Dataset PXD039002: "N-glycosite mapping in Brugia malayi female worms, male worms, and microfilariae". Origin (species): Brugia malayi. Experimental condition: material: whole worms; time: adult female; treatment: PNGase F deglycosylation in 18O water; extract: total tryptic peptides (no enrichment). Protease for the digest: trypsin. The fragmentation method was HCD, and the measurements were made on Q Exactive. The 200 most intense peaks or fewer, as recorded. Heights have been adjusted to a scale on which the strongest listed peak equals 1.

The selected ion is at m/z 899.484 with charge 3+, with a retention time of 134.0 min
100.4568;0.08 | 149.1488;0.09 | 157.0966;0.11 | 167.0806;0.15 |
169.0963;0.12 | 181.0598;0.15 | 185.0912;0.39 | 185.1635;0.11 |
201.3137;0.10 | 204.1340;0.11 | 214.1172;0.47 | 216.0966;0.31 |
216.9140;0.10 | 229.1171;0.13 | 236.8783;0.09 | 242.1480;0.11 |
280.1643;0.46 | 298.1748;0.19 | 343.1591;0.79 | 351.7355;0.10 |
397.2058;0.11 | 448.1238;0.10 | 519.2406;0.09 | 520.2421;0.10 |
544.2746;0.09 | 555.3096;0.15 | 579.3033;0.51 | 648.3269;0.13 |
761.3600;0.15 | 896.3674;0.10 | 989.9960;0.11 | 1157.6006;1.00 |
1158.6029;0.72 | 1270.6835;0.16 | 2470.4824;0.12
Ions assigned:
- y2, 204.1340
- y5, 519.2406
- y7, 761.3600
- y11, 1157.6006
- y11^2, 579.3033
- y12, 1270.6835
- b2, 214.1172
- b3, 343.1591
- b5, 555.3096
- int(PS-CO), 157.0966
- int(PS-H2O), 167.0806
- int(PS), 185.0912
- int(SQ), 216.0966
- int(EV), 229.1171
- int(QL), 242.1480
- int(LPS-H2O), 280.1643
- int(LPS), 298.1748
- y11 iso1, 1158.6029
Peptide: VNEVIGASQLSQSLLPSIVELAEDGK
Estimated probability: 90%
Not ruled out: none
Monoisotopic mass: 2695.4280 Da
Intensity explained: 77%
Cleavages seen: 8 of 25
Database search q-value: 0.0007
Protein: Protein phosphatase PP2A regulatory subunit A (bma-paa-1, A0A0J9XLP4)
Order taken from the database: V1-N2, V4-I5, G6-L14, P16-V19, E20-L21, A22-D24, G25-K26